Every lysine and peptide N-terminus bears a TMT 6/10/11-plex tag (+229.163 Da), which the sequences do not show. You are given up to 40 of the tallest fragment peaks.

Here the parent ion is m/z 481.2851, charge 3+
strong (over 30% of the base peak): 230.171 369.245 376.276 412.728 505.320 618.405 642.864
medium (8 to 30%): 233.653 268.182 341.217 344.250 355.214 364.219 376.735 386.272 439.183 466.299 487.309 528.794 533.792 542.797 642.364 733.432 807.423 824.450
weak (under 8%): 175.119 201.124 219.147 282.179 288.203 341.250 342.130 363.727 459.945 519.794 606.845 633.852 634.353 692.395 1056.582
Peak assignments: 376.28 [y1+ +K], 505.32 [y2+ +E], 618.41 [y3+ +L], 733.43 [y4+ +D], 1056.58 [y7+ +PPE], 528.79 [y7++], 386.27 [b1+ +R], 355.21 [b4++ +PPE], 824.45 [b5+ +D], 412.73 [b5++], 533.79 [b7++ +LE], 487.31 [y2-H2O+], 519.79 [y7-H2O++], 466.30 [b2-NH3+], 233.65 [b2-NH3++], 282.18 [b3-NH3++], 692.40 [b4-NH3+], 807.42 [b5-NH3+], 342.13 [internal-PED], 439.18 [internal-PPED], 230.17 [tag ion]
Candidate: RPPEDLEK
Posterior probability: 99%
Modifications: only the fixed ones; Elemental formula: C58[13C]8H110N14[15N]2O19; Calculated mass: 1440.8342 Da; Precursor mass error: -0.5 ppm; Bonds covered: 5 of 7; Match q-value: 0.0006; Source protein: Protein hu-li tai shao (hts, Q02645); Taxon: Drosophila melanogaster; Neutral mass: 1440.833 Da; Order taken from the database: P2-E4

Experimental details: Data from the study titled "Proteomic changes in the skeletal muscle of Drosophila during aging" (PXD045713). Biological source: Drosophila melanogaster. Sample conditions: run type: fraction series; strain: w1118; material: thorax (skeletal muscle), male; mixed conditions: age 1 week and 8 weeks; fraction: 7. The protein sample was treated with trypsin for digestion. Instrument = Orbitrap Fusion; fragmentation = HCD.